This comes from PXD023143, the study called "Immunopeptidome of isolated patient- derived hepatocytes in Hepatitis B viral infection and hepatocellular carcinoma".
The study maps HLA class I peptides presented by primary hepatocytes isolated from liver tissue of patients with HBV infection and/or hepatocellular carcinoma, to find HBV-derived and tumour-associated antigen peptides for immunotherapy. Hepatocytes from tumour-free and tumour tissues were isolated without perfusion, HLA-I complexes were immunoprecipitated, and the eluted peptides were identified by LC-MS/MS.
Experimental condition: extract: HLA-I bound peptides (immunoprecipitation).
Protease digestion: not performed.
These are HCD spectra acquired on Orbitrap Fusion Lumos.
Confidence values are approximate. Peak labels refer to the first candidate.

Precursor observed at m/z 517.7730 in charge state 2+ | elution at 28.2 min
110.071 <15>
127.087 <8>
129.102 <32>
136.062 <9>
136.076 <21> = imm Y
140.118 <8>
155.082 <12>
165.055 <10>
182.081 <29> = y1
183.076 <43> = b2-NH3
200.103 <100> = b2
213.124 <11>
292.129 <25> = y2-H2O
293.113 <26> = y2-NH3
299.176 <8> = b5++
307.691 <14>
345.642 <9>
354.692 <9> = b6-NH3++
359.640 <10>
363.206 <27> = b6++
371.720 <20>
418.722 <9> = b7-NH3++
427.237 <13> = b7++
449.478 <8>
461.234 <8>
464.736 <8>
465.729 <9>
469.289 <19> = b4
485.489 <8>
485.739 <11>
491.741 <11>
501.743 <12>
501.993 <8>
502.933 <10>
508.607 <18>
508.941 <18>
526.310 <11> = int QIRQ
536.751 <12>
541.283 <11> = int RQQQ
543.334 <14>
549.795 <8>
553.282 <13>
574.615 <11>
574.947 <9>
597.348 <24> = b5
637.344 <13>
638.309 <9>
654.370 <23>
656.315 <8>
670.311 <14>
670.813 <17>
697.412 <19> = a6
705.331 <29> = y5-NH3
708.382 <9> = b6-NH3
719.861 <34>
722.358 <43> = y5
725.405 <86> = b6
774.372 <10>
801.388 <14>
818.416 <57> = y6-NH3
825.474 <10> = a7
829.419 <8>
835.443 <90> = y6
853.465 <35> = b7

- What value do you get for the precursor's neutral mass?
  (m/z − 1.00728) × 2 = 1033.531 Da.

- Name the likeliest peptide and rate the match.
  AQIRQQQY 0.99

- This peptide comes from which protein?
  Talin-1 (TLN1, Q9Y490), residues 2523 to 2530 (shared; other genes: 1).

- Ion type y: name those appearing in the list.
  y1, y5 and y6.

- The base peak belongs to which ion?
  m/z 200.103 is labelled b2, which refers to the first 2 residues (AQ), charge 1+.